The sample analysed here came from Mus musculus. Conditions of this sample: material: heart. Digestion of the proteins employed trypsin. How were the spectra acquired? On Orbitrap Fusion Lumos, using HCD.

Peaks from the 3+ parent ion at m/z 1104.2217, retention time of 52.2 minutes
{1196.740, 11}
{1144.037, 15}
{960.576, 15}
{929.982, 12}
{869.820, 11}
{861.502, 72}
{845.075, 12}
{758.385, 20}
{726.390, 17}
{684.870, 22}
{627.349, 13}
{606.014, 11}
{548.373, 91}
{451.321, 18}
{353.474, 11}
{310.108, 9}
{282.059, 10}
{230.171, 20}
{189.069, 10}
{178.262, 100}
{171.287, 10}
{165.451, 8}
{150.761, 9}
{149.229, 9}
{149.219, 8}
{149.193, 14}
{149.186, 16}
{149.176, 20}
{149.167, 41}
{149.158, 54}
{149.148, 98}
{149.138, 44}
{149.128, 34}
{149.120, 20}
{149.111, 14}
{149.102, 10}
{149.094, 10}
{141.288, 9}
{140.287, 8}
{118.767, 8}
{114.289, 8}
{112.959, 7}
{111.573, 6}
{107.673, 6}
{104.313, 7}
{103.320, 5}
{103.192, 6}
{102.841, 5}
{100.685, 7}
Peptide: [TMTpro]-DSAQK[TMTpro]DDM[Oxidation]IFEDC[Carbamidomethyl]GNVPSEPK[TMTpro]
Conf.: very likely, 90%
Molecular formula: C122[13C]21H227N29[15N]6O49S2
Calculated monoisotopic mass: 3309.6315 Da
Backbone bonds with an ion: 7 of 20
From protein: Sodium/potassium-transporting ATPase subunit beta-1 (Atp1b1, P14094)
Protein positions: 114-134
Species: Mus musculus
Observed mass: 3309.643 Da
Identified fragments: 451.321 y1 | 548.373 y2 | 861.502 y5 | 960.576 y6 | 627.349 b6++ | 684.870 b7++ | 758.385 b8++